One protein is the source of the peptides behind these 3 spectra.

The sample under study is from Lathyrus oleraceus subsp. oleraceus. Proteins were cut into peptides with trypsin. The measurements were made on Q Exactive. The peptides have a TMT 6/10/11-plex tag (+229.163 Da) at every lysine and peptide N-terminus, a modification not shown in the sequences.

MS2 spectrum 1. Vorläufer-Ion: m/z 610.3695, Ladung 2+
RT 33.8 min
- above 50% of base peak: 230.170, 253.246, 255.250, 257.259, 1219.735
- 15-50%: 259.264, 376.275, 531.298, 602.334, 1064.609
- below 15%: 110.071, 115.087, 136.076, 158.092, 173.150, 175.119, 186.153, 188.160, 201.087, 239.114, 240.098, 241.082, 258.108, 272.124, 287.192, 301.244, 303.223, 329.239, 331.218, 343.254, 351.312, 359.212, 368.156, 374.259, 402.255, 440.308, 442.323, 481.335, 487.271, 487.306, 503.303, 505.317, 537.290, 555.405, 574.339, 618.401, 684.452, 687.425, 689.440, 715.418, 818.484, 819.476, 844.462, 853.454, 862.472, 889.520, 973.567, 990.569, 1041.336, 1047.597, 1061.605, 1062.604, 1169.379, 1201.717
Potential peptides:
* TAEAIEK [99%]
Ions assigned: y1 = 376.275, y2 = 505.317, y3 = 618.401, y4 = 689.440, y5 = 818.484, y6 = 889.520, b1 = 331.218, b2 = 402.255, b3 = 531.298, b4 = 602.334, b5 = 715.418, b6 = 844.462, y2-H2O = 487.306, a1 = 303.223, a2 = 374.259, a3 = 503.303, a4 = 574.339, a5 = 687.425, p = 1219.735, int. AEA = 272.124, intact tag = 230.170

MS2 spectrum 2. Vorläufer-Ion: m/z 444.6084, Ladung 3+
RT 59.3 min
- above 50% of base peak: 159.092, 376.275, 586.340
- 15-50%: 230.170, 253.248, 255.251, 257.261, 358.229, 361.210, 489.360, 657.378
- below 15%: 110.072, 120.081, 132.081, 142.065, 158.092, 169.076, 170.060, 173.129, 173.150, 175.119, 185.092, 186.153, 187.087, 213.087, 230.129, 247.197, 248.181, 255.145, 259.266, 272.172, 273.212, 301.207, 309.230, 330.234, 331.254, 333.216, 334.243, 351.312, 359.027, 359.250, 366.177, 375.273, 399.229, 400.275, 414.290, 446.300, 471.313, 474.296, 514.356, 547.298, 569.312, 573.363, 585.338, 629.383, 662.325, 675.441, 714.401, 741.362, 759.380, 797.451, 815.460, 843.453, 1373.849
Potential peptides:
* QLDAWLK [99%]
Ions assigned: y1 = 376.275, y2 = 489.360, y3 = 675.441, b1 = 358.229, b2 = 471.313, b3 = 586.340, b4 = 657.378, b5 = 843.453, y1-NH3 = 359.250, b3-NH3 = 569.312, a1 = 330.234, a4 = 629.383, a5 = 815.460, imm(W) = 159.092, intact tag = 230.170

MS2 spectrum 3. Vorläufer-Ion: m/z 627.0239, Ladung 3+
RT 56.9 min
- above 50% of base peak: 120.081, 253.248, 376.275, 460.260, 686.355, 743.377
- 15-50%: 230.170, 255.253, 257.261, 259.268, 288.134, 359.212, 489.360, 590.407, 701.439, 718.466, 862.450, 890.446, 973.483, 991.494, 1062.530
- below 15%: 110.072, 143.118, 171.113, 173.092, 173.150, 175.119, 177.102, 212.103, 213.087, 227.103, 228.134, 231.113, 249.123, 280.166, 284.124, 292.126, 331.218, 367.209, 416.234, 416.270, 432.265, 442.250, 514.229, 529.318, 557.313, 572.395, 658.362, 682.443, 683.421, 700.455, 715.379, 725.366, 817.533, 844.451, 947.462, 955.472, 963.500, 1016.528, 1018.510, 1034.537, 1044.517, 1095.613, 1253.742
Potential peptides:
* ETPEGFTAVQTLK [99%]
Ions assigned: y1 = 376.275, y2 = 489.360, y3 = 590.407, y4 = 718.466, y5 = 817.533, b1 = 359.212, b2 = 460.260, b3 = 557.313, b4 = 686.355, b5 = 743.377, b6 = 890.446, b7 = 991.494, b8 = 1062.530, y3-H2O = 572.395, y4-H2O = 700.455, y4-NH3 = 701.439, b2-H2O = 442.250, b5-H2O = 725.366, b7-H2O = 973.483, b8-H2O = 1044.517, a1 = 331.218, a2 = 432.265, a3 = 529.318, a4 = 658.362, a5 = 715.379, a6 = 862.450, a7 = 963.500, a8 = 1034.537, int. AV-CO = 143.118, int. AV = 171.113, int. TA = 173.092, int. PE = 227.103, int. VQ = 228.134, int. FT-H2O = 231.113, int. FT = 249.123, int. PEG = 284.124, imm(F) = 120.081, intact tag = 230.170

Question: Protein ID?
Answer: UDP-glucose 6-dehydrogenase (KIW84_036069, A0A9D4Y3M5, Pisum sativum).

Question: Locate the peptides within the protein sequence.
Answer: TAEAIEK (133-139), ETPEGFTAVQTLK (180-192), QLDAWLK (468-474).

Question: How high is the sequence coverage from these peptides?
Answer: Of the 480 residues in the protein, the peptides cover 27, or 6%.